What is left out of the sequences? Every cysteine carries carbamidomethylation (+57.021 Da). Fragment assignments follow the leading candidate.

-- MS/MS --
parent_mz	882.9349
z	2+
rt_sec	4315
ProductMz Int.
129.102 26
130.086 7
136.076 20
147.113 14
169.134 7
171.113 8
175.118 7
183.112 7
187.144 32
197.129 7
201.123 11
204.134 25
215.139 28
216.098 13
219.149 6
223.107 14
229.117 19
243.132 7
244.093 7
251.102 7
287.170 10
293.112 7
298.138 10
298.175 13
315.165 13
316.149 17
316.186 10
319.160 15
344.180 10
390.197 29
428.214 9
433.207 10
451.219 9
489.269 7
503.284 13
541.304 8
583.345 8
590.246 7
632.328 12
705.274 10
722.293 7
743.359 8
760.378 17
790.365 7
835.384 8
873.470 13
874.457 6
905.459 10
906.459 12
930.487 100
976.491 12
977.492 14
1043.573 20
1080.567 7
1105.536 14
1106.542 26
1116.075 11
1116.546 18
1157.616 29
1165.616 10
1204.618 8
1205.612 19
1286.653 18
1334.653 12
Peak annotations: [(129.102, "y1-H2O"), (130.086, "y1-NH3"), (136.076, "imm(Y)"), (147.113, "y1"), (171.113, "int IG"), (201.123, "a2"), (204.134, "y2"), (216.098, "int EN-CO"), (223.107, "int SY-CO"), (229.117, "b2"), (243.132, "int EI"), (244.093, "int EN"), (251.102, "int SY"), (293.112, "int YE"), (298.138, "b3-H2O"), (316.149, "b3"), (319.160, "y3"), (390.197, "y4"), (428.214, "int GLQE"), (503.284, "y5"), (590.246, "b5-H2O"), (632.328, "y6"), (705.274, "b6-NH3"), (722.293, "b6"), (743.359, "y7-NH3"), (760.378, "y7"), (835.384, "b7"), (873.470, "y8"), (930.487, "y9"), (1043.573, "y10"), (1157.616, "y11"), (1286.653, "y12")]
Match: LDSYENIGLQEIADGK (prob. 0.99)
PTMs: none | Chemical formula: C76H121N19O29 | Monoisotopic mass: 1763.8578 Da | Mass error: -1.4 ppm | Protein match: UDP-N-acetylglucosamine diphosphorylase (100118725, A0A7M7G7M0) | Protein's organism: Nasonia vitripennis | Observed mass: 1763.855 Da | Residues whose order the peaks leave open: L1-D2
Looks chimeric with: TITLEVEASDTIENVK, 2+, precursor 881.46. Ions: b2 215.139, b3 316.186, y4 489.269, y8 905.459, y9 976.491, y10 1105.536

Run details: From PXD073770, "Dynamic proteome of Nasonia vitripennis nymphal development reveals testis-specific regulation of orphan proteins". Derived from Nasonia vitripennis. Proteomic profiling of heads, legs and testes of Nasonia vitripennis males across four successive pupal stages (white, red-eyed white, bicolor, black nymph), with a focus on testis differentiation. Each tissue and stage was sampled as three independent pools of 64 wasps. The digest was prepared with trypsin. Measured on Q Exactive HF.